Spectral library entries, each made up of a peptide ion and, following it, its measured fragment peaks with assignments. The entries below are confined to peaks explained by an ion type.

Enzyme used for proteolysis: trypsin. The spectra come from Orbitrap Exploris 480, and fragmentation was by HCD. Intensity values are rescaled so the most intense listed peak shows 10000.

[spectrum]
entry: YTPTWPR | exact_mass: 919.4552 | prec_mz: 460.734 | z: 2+
|| Peak m/z || rel_int || label ||
|| 136.08 || 5151 || imm. Y ||
|| 158.09 || 448 || y1-NH3 ||
|| 159.09 || 421 || imm. W ||
|| 171.11 || 867 || int TP-CO ||
|| 175.12 || 1348 || y1 ||
|| 199.11 || 980 || int TP ||
|| 237.12 || 4871 || a2 ||
|| 255.15 || 448 || y2-NH3 ||
|| 265.12 || 1433 || b2 ||
|| 272.17 || 972 || y2 ||
|| 328.68 || 6489 || y5 2+ ||
|| 458.25 || 2233 || y3 ||
|| 559.30 || 3782 || y4 ||
|| 656.35 || 10000 || y5 ||
Match confidence: near certain